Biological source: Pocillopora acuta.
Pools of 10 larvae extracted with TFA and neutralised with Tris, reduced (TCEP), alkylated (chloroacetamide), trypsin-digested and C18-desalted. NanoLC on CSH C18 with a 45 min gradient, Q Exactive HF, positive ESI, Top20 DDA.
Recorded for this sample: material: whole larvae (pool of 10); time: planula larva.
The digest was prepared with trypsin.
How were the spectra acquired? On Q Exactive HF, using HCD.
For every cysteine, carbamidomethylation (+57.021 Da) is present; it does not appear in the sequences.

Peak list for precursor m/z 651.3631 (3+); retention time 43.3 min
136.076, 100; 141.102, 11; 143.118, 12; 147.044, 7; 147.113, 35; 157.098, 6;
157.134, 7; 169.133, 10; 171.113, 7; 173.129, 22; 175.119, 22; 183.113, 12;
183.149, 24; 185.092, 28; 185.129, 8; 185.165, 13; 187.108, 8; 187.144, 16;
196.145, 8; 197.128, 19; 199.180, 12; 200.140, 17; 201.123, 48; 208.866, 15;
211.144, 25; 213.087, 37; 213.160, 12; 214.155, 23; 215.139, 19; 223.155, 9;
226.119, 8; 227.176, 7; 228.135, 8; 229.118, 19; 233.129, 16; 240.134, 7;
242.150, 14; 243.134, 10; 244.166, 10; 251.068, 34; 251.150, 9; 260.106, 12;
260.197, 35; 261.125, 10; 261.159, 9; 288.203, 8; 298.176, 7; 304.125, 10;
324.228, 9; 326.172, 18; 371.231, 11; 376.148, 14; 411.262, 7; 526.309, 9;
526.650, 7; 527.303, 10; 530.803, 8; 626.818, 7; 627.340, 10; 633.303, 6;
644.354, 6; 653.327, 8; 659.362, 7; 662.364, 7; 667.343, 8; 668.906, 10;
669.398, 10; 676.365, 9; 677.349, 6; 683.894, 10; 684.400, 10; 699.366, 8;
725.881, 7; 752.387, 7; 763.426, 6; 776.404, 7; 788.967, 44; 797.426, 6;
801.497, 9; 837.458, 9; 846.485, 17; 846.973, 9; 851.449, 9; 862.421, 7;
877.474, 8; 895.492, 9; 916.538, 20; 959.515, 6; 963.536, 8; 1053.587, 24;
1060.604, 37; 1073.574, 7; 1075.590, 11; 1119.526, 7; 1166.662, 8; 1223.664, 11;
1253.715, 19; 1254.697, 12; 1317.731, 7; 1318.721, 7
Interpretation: YPDPLISLHDTVVIEIK
Est. probability: 99%
Modified residues: none; Calculated monoisotopic mass: 1951.0666 Da; Precursor error: +0.4 ppm; Cleavages seen: 12 of 16; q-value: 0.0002
Annotated peaks: 136.076 = Imm-Y; 788.967 = y14++; 260.197 = y2; 147.113 = y1; 1053.587 = y9; 916.538 = y8; 1253.715 = y11; 326.172 = internal-DPL; 846.485 = y15++; 233.129 = a2; 376.148 = b3; 371.231 = y3-H2O; 684.400 = y12++ 13C; 527.303 = y9++; 261.125 = b2; 683.894 = y12++; 324.228 = internal-PLI; 801.497 = y7; 667.343 = b12-H2O++; 699.366 = b6; 1166.662 = y10; 626.818 = b11++; 411.262 = internal-PLIS; 725.881 = b13++